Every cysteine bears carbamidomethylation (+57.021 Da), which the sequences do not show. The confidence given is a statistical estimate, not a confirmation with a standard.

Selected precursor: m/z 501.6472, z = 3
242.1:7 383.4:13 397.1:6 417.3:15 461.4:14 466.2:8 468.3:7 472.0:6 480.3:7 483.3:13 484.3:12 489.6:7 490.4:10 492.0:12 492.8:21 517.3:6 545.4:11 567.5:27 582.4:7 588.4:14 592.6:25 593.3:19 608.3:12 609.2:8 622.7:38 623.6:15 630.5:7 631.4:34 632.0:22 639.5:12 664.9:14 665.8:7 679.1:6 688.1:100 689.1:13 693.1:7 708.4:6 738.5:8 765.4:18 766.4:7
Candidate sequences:
* KLQLVGVGYKAQAK	99%
Formula: C69H119N19O18
Intensity explained: 50%
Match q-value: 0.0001
Neutral mass: 1501.920 Da
Identified fragments:
y4: 417.3
y5: 545.4
y6: 708.4
y7: 765.4
y7(2+): 383.4
y9(2+): 461.4
y11(2+): 567.5
y12(2+): 631.4
y13(2+): 688.1
b2: 242.1
b4: 483.3
b5: 582.4
b6: 639.5
b7: 738.5
b4-NH3: 466.2
y7 isotope: 766.4

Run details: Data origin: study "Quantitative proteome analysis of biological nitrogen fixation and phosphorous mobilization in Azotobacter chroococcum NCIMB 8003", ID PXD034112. Cells washed in phosphate buffer, sonicated, proteins precipitated with 2D Clean-Up kit, resuspended in urea buffer; label-free LC-MS/MS on Orbitrap Fusion. The sample: organism: Azotobacter chroococcum; strain: NCIMB 8003; material: cells. The protein sample was treated with trypsin for digestion. Mass spectrometer: Orbitrap Fusion. Fragmentation method: CID. Expect fragment mass errors of up to 0.5 m/z.